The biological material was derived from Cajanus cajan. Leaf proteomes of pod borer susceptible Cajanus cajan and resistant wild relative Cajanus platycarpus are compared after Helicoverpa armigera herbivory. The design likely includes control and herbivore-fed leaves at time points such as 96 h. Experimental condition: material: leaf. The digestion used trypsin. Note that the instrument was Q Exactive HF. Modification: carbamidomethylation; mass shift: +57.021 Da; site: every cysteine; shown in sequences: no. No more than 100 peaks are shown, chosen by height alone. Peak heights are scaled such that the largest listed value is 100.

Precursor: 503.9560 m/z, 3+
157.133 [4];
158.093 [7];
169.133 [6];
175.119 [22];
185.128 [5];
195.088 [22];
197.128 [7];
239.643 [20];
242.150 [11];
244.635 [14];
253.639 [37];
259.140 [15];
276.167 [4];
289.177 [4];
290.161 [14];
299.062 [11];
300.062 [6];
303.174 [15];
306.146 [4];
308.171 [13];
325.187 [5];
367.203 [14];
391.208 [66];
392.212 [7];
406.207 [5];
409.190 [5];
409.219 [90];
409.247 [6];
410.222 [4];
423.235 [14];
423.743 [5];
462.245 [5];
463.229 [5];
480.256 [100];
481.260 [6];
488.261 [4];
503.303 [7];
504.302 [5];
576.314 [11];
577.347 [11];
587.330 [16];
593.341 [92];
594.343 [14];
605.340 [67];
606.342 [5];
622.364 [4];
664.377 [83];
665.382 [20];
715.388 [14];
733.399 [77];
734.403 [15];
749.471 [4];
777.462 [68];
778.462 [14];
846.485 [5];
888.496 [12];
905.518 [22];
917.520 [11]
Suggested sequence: HGLTPVQLALGFTR
Confidence: 0.99
Formula: C69H112N20O18; Monoisotopic mass: 1508.8463 Da; Bond coverage: 12 of 13; Observed mass: 1508.846 Da
Ions assigned:
int LA-CO	157.133
y1-NH3	158.093
int PV-CO	169.133
y1	175.119
int LA	185.128
b2	195.088
int PV	197.128
int QL	242.150
b5-H2O++	244.635
b5++	253.639
y2-NH3	259.140
y2	276.167
b3-H2O	290.161
b6++	303.174
int GFT	306.146
b3	308.171
int PVQ	325.187
b7++	367.203
b4-H2O	391.208
b4-H2O isotope	392.212
y3-NH3	406.207
b4	409.219
b4 isotope	410.222
y3	423.235
b8++	423.743
y4-H2O	462.245
y4-NH3	463.229
y4	480.256
y4 isotope	481.260
b5-H2O	488.261
y5-NH3	576.314
a6	577.347
b6-H2O	587.330
y5	593.341
y5 isotope	594.343
b6	605.340
b6 isotope	606.342
y6	664.377
y6 isotope	665.382
b7-H2O	715.388
b7	733.399
b7 isotope	734.403
y7	777.462
y7 isotope	778.462
b8	846.485
y8-NH3	888.496
y8	905.518
b9	917.520